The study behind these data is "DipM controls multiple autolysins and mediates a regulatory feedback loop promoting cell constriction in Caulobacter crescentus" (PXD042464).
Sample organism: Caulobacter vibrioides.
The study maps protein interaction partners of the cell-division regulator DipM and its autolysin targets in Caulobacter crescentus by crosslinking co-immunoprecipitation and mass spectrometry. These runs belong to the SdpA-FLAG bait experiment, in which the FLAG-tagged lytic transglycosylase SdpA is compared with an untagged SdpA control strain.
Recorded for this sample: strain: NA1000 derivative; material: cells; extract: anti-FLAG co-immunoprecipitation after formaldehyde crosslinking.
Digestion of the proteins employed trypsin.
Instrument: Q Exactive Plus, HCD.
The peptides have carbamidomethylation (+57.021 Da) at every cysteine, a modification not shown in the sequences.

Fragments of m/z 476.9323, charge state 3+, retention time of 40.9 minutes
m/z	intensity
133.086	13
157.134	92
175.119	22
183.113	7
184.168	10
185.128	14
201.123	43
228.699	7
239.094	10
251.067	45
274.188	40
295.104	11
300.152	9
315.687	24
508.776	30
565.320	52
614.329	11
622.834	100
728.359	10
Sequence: ALDLSALDRAEVR, 0.99
Mods: none
Elemental formula: C60H105N19O21
Theoretical neutral mass: 1427.7732 Da
Precursor mass error: +1.3 ppm
Share of listed intensity explained: 79%
Cleavages seen: 6 of 12
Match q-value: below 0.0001
Species: Caulobacter vibrioides
Measured neutral mass: 1427.775 Da
Residues the ladder does not order: A1-L2, S5-D8, R9-E11
Fragment annotation:
ion	m/z
y11^2	622.834
a2	157.134
y10^2	565.320
internal LS	201.123
y2	274.188
y9^2	508.776
y5^2	315.687
y1	175.119
b2	185.128
b3	300.152
internal LS-18	183.113